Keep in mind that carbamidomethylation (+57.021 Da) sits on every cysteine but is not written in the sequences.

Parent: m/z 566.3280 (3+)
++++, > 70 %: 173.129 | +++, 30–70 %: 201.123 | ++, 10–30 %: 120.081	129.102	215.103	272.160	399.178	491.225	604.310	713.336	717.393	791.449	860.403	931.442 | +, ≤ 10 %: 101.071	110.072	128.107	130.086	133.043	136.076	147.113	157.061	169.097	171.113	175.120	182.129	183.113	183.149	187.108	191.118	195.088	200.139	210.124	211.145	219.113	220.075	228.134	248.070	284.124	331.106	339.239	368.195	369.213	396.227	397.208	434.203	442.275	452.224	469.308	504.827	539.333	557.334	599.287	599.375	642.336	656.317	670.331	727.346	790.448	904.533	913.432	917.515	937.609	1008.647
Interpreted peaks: {"y1-H2O": 129.102, "y1-NH3": 130.086, "a1": 133.043, "y1": 147.113, "a2": 220.075, "b2": 248.070, "b3-H2O": 331.106, "y8(2+)": 469.308, "y9(2+)": 504.827, "y5": 599.375, "y8": 937.609, "y9": 1008.647}
Best match: CSTAGLVAPLKPLIEK
Match probability: 0.80
Alternatives: anything else 0.20
Precursor neutral mass: 1695.962 Da

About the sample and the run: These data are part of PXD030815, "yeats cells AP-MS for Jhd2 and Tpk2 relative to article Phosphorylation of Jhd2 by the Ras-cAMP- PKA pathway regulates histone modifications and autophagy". Source species: Saccharomyces cerevisiae. Recorded for this sample: material: affinity-purified protein complexes from cell lysate; medium: YPD rich medium; time: grown to OD600 1.0; extract: anti-FLAG or IgG bead affinity purification, on-bead trypsin digest. Enzyme used for proteolysis: trypsin. Data were collected with HCD fragmentation on Q Exactive HF.